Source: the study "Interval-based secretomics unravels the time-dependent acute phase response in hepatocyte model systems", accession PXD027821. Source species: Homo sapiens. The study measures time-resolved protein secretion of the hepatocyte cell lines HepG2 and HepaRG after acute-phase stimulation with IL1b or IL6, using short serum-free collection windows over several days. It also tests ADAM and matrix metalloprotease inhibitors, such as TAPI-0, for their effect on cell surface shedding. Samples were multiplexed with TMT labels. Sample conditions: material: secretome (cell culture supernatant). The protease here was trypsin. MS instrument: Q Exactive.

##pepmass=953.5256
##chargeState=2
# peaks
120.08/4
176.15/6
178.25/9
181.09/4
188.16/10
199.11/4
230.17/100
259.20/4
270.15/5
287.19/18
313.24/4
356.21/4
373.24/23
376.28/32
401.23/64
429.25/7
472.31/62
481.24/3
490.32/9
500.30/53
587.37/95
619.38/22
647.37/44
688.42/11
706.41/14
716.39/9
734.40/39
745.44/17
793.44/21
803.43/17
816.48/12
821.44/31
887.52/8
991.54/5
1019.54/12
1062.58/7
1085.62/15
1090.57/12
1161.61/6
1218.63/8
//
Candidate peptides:
- (+229.16)-GNVFSSPTAAGTPNK(+229.16) (prob. 99%)
PTMs: a TMT 6/10/11-plex tag on the N-terminus and a TMT 6/10/11-plex tag on K15; Precursor error: +0.2 ppm; Bonds covered: 13 of 14; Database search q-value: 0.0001; Protein match: Caldesmon (CALD1, Q05682); Location: 719-733; Observed mass: 1905.037 Da
Peak assignments: 199.11: internal-PT | 230.17: intact tag | 259.20: a1 | 270.15: internal-PTA | 287.19: b1 | 373.24: a2 | 376.28: y1 | 401.23: b2 | 472.31: a3 | 490.32: y2 | 500.30: b3 | 587.37: y3 | 619.38: a4 | 647.37: b4 | 688.42: y4 | 706.41: a5 | 716.39: b5-H2O | 734.40: b5 | 745.44: y5 | 793.44: a6 | 803.43: b6-H2O | 816.48: y6 | 821.44: b6 | 887.52: y7 | 991.54: a8 | 1019.54: b8 | 1062.58: a9 | 1085.62: y9 | 1090.57: b9 | 1161.61: b10 | 1218.63: b11